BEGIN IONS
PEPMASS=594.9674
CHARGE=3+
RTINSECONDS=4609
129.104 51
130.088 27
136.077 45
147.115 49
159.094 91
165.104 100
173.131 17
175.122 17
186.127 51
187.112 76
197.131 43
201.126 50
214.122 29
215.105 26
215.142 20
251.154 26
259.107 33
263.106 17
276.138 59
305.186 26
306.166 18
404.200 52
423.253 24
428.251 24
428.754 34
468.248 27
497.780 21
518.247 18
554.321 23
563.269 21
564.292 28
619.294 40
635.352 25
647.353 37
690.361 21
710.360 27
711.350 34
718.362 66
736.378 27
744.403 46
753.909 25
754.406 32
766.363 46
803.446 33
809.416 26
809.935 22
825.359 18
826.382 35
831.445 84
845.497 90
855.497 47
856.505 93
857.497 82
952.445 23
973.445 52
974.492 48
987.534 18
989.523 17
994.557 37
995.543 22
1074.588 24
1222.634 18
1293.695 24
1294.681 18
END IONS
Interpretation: RPETSFLWFTNPC[Carbamidomethyl]K
Reliability: 99%
Mods: carbamidomethylation on C13
Precursor mass error: +13.7 ppm
Cleavages seen: 7 of 13
Protein match: Myoferlin (MYOF, Q9NZM1)
Position in protein: 2001-2014
Precursor neutral mass: 1781.880 Da
Matched peaks:
159.094  Imm-W
831.445  b7+
718.362  b6+
404.200  y3+
129.104  y1-H2O+
147.115  y1+
766.363  y6+
619.294  y5+
803.446  a7+
130.088  y1-NH3+
952.445  y7+
690.361  a6+
518.247  y4+

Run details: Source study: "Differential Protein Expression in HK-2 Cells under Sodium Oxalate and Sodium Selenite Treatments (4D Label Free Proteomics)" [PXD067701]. The sample derives from Homo sapiens. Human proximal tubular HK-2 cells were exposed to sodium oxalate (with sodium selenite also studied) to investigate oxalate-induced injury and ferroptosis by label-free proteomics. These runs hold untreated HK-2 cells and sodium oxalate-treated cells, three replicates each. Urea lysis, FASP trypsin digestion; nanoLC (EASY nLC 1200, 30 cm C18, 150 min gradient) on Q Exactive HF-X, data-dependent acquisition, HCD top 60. Experimental condition: strain: HK-2; material: cells; treatment: sodium oxalate. Digested with trypsin. Peptide fragmentation: HCD.